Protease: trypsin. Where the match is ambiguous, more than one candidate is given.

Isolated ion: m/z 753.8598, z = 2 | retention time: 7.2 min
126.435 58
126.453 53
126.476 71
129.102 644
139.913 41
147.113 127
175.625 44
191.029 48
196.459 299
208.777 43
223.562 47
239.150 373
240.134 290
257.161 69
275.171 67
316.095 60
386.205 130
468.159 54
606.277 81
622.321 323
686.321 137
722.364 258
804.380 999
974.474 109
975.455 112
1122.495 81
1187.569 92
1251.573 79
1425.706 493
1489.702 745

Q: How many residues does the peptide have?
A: Number of residues: 13.

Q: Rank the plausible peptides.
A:
1. QKEM(ox)GLPTSDEQK (99%)

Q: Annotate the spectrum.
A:
* 147.113 = y1
* 275.171 = y2
* 606.277 = y5
* 804.380 = y7
* 974.474 = y9
* 257.161 = b2
* 386.205 = b3
* 129.102 = y1-18
* 239.150 = b2-18
* 240.134 = b2-17
* 686.321 = b6-17

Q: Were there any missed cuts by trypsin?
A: 1 (after K2).

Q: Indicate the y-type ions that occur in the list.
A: y1, y2, y5, y7 and y9.